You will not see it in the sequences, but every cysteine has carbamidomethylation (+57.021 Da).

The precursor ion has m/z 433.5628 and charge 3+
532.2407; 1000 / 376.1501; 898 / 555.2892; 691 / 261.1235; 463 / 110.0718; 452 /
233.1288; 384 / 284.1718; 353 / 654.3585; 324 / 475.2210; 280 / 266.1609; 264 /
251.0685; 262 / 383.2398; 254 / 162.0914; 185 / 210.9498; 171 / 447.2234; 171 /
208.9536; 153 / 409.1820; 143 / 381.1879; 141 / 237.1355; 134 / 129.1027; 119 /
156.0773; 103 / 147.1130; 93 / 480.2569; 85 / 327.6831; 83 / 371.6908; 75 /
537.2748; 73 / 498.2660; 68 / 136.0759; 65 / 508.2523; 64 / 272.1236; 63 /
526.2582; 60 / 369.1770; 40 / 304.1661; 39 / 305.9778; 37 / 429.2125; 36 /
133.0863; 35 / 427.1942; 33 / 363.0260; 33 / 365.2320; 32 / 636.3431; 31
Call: [+26.0157]-YADVGIVGDVHK, very likely, 90%
Modified residues: an acetaldehyde adduct on the N-terminus
Precursor mass error: -0.1 ppm
Bonds covered: 10 of 11
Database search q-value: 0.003
Protein match: Electron transfer flavoprotein subunit alpha (etfA3, Q18AQ5)
Location: 304-315
Fragment annotation:
ion	m/z
immonium H	110.0718
y_1-H2O	129.1027
immonium Y	136.0759
y_1	147.1130
a_1	162.0914
a_2	233.1288
int(VH)	237.1355
b_2	261.1235
y_2-H2O	266.1609
int(DVG)	272.1236
y_2	284.1718
y_6 2+	327.6831
y_3-H2O	365.2320
b_3	376.1501
y_3	383.2398
int(GDVH)	409.1820
a_4	447.2234
b_4	475.2210
y_4-H2O	480.2569
y_4	498.2660
b_5	532.2407
y_5-H2O	537.2748
y_5	555.2892
y_6-H2O	636.3431
y_6	654.3585

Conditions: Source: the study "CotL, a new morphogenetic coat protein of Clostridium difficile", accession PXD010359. The sample was sourced from Clostridioides difficile 630. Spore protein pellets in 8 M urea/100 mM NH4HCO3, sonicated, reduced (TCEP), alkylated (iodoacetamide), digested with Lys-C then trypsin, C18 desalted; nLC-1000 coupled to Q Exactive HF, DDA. The protein sample was treated with trypsin for digestion. For these measurements the instrument was Q Exactive HF and fragmentation was done by HCD.